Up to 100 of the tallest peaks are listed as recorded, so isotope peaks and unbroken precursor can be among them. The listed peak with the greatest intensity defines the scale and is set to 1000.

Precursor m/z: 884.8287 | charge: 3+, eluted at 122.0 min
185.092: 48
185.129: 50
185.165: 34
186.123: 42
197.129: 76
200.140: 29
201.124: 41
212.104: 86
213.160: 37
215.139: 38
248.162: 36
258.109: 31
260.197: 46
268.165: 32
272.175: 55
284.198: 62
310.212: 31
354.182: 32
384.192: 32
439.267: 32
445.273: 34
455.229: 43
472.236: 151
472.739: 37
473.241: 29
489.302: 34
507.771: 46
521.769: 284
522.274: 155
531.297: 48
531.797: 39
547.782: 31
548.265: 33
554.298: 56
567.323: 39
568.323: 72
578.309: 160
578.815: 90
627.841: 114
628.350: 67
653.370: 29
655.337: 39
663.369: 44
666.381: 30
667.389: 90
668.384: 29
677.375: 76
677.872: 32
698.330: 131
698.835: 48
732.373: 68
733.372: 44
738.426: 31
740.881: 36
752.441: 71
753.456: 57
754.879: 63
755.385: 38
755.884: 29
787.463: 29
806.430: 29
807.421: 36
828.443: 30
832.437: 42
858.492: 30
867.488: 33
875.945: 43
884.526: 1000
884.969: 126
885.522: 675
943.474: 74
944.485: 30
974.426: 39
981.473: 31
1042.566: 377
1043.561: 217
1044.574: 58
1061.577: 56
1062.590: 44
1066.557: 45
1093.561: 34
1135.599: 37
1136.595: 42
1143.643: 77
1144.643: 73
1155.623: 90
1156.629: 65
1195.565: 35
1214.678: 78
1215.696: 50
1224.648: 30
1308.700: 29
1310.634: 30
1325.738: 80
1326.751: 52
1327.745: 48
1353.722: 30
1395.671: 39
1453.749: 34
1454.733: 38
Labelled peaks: 248.16 y2, 284.20 int. IVA, 384.19 int. PSAQ, 455.23 int. PSAQA, 472.24 b8++, 472.74 b8++ 13C, 473.24 b8++ 13C2, 489.30 y5, 521.77 b9++, 522.27 b9++ 13C, 554.30 int. PSAQAV, 578.31 b10++, 578.82 b10++ 13C, 627.84 b11++, 663.37 b12++, 732.37 b6, 733.37 b6 13C, 787.46 y8, 858.49 y9, 943.47 b8, 944.49 b8 13C, 1143.64 y12, 1144.64 y12 13C, 1155.62 b10, 1156.63 b10 13C, 1214.68 y13, 1308.70 b12-NH3, 1325.74 b12, 1326.75 precursor++
Potential peptides:
  K[Carbamidomethyl]FVGDQPNVIVAIATPSAQAVVAATK, 70%
  [Carbamidomethyl]-KFVGDQPNVIVAIATPSAQAVVAATK, 15%
The site of the modification is ambiguous.
From protein: ABC transporter, periplasmic substrate-binding protein (Rmet_1211, Q1LP29)
Residues: 84-109
Species: Cupriavidus metallidurans

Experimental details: The analysed material came from Cupriavidus metallidurans CH34. Experimental condition: medium: Tris-buffered mineral salt medium with sodium gluconate. The proteins had been digested by trypsin. Recorded with HCD fragmentation (instrument: Orbitrap Exploris 480).